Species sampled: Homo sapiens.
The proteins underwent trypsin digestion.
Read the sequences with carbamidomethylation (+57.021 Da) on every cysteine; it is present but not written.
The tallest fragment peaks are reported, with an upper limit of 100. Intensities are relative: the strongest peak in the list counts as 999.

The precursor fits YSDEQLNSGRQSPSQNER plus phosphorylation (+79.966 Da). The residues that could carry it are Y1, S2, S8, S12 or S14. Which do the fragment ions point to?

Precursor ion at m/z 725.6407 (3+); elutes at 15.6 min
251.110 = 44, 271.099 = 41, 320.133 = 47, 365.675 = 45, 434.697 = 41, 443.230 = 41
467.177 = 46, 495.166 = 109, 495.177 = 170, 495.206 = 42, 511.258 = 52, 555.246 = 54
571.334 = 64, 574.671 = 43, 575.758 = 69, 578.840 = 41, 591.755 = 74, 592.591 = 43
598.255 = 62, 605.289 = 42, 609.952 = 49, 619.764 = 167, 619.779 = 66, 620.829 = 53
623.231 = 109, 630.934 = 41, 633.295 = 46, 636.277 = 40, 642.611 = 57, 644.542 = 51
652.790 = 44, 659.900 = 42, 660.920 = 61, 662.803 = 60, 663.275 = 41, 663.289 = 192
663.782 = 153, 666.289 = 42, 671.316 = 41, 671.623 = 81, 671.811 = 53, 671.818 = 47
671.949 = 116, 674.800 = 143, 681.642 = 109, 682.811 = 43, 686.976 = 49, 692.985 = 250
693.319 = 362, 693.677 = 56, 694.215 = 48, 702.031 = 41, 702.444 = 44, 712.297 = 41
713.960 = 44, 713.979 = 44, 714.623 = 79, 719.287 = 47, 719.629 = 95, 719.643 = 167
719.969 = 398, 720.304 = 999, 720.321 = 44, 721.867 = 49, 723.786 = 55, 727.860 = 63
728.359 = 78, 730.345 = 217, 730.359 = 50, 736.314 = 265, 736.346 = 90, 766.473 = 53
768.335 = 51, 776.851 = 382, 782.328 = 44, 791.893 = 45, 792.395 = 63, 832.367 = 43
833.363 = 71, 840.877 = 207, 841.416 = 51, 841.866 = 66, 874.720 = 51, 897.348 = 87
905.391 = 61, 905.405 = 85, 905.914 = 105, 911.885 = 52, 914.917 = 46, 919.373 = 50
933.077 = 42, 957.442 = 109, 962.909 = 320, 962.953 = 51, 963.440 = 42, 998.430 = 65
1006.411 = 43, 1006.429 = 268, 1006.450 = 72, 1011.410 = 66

S12 is the site: YSDEQLNSGRQS[Phospho]PSQNER. The assignment to S12 agrees with y6++ at 365.675, y5 at 633.295 and y6 at 730.345, while the assignment to S14 does not. S12, not S8, is consistent with b10++ at 575.758, y10++ at 619.764 and y7 at 897.348. Placement on S12 fits y12++ at 720.304, y13++ at 776.851 and y16++ at 962.909; placement on S2 does not.

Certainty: secure, 99%
Peak identities: y5 at 633.295 | y6 at 730.345 | y6++ at 365.675 | y7 at 897.348 | y10++ at 619.764 | y11++ at 663.289 | y12++ at 720.304 | y13++ at 776.851 | y14++ at 840.877 | y15++ at 905.391 | y16++ at 962.909 | y17++ at 1006.429 | b4 at 495.177 | b5 at 623.231 | b6 at 736.314 | b10++ at 575.758 | y12-H3PO4++ at 671.316 | y13-H3PO4++ at 727.860 | y13-NH3++ at 768.335 | y14-H3PO4++ at 791.893 | y14-NH3++ at 832.367 | y17-H3PO4++ at 957.442 | b6-NH3 at 719.287 | b8-H2O at 919.373 | a4 at 467.177 | precursor-H3PO4+++ at 692.985 | precursor-H2O+++ at 719.643 | precursor-NH3+++ at 719.969 | y12-H3PO4++ isotope at 671.818 | precursor-H3PO4+++ isotope at 693.319 | y13-H3PO4++ isotope at 728.359 | y14-H3PO4++ isotope at 792.395